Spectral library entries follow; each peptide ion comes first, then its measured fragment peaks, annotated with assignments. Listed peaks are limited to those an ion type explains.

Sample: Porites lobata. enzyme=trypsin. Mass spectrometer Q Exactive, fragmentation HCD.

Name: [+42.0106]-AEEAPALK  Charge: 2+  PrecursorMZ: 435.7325
```
- 70.066 (551) = imm(P);
- 84.045 (234) = imm(E-H2O);
- 84.081 (112) = imm(K-NH3);
- 86.061 (435) = a_1;
- 86.097 (868) = imm(L/I);
- 102.055 (1000) = imm(E);
- 114.055 (842) = b_1;
- 129.102 (158) = y_1-H2O;
- 130.086 (136) = y_1-NH3;
- 141.102 (109) = internal AP-CO;
- 147.113 (355) = y_1;
- 169.097 (242) = internal AP;
- 214.647 (217) = y_4++;
- 241.082 (240) = internal EE-H2O;
- 243.097 (223) = b_2;
- 250.166 (80) = y_5++;
- 259.092 (185) = internal EE;
- 260.197 (210) = y_2;
- 282.180 (165) = internal PAL;
- 331.233 (168) = y_3;
- 372.140 (98) = b_3;
- 428.286 (717) = y_4;
- 499.324 (434) = y_5;
- 628.366 (208) = y_6
```
Reliability: 99%

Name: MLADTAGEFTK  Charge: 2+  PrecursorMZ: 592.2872
```
- 84.081 (34) = imm(K-NH3);
- 86.097 (140) = imm(L/I);
- 104.053 (269) = imm(M);
- 120.081 (52) = imm(F);
- 129.102 (44) = y_1-H2O;
- 130.086 (22) = y_1-NH3;
- 147.113 (56) = y_1;
- 157.133 (35) = internal LA-CO;
- 185.128 (39) = internal LA;
- 187.071 (18) = internal AD;
- 217.082 (21) = internal DT;
- 217.137 (1000) = a_2;
- 230.150 (18) = y_2-H2O;
- 245.132 (250) = b_2;
- 248.160 (42) = y_2;
- 258.109 (15) = internal AGE;
- 288.118 (21) = internal ADT;
- 300.156 (25) = internal LAD;
- 316.168 (54) = b_3;
- 334.139 (48) = internal GEF;
- 377.218 (15) = y_3-H2O;
- 395.229 (84) = y_3;
- 581.291 (68) = y_5;
- 652.330 (54) = y_6;
- 753.376 (104) = y_7;
- 868.403 (122) = y_8;
- 921.431 (37) = y_9-H2O;
- 939.441 (337) = y_9;
- 1052.525 (59) = y_10
```
Reliability: 99%

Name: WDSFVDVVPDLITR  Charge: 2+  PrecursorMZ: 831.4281
```
- 120.081 (891) = imm(F);
- 159.092 (677) = imm(W);
- 175.119 (290) = y_1;
- 199.181 (193) = internal LI-CO;
- 207.113 (172) = internal SF-CO;
- 227.175 (188) = internal LI;
- 235.108 (270) = internal SF;
- 274.122 (189) = a_2;
- 276.166 (196) = y_2;
- 302.113 (367) = b_2;
- 389.145 (276) = b_3;
- 449.203 (173) = internal DSFV;
- 502.334 (272) = y_4;
- 714.414 (1000) = y_6;
- 813.482 (607) = y_7;
- 912.550 (392) = y_8;
- 1027.577 (969) = y_9;
- 1126.646 (425) = y_10;
- 1360.749 (203) = y_12
```
Reliability: 99%